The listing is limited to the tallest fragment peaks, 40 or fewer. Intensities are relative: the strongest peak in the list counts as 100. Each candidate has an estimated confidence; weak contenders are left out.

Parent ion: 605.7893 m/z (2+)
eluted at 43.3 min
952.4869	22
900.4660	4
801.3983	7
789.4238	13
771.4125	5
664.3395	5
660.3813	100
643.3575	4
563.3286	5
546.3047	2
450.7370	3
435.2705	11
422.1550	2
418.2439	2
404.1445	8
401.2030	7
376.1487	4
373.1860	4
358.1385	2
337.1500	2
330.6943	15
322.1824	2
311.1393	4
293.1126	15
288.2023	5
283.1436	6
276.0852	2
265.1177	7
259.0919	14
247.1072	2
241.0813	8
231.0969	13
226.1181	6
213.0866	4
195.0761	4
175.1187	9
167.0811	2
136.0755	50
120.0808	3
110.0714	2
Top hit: EEYEPQFLR
How sure: very high
Lower-ranked matches: none
Share of listed intensity explained: 85%
Bonds covered: 7 of 8
Precursor neutral mass: 1209.564 Da
Residues whose order the peaks leave open: none
Labelled peaks:
952.4869	22 y7+
900.4660	4 ?
801.3983	7 ?
789.4238	13 y6+
771.4125	5 y6-H2O+
664.3395	5 ?
660.3813	100 y5+
643.3575	4 y5-NH3+
563.3286	5 y4+
546.3047	2 y4-NH3+
450.7370	3 ?
435.2705	11 y3+
422.1550	2 b3+
418.2439	2 y3-NH3+
404.1445	8 b3-H2O+
401.2030	7 ?
376.1487	4 ?
373.1860	4 int. PQF
358.1385	2 ?
337.1500	2 ?
330.6943	15 y5++
322.1824	2 y5-NH3++
311.1393	4 ?
293.1126	15 int. EY
288.2023	5 y2+
283.1436	6 ?
276.0852	2 ?
265.1177	7 int. EY-CO
259.0919	14 b2+
247.1072	2 ?
241.0813	8 b2-H2O+
231.0969	13 a2+
226.1181	6 int. PQ
213.0866	4 ?
195.0761	4 ?
175.1187	9 y1+
167.0811	2 ?
136.0755	50 imm(Y)
120.0808	3 imm(F)
110.0714	2 ?

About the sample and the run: The material is from Homo sapiens. Peptides were fragmented with HCD.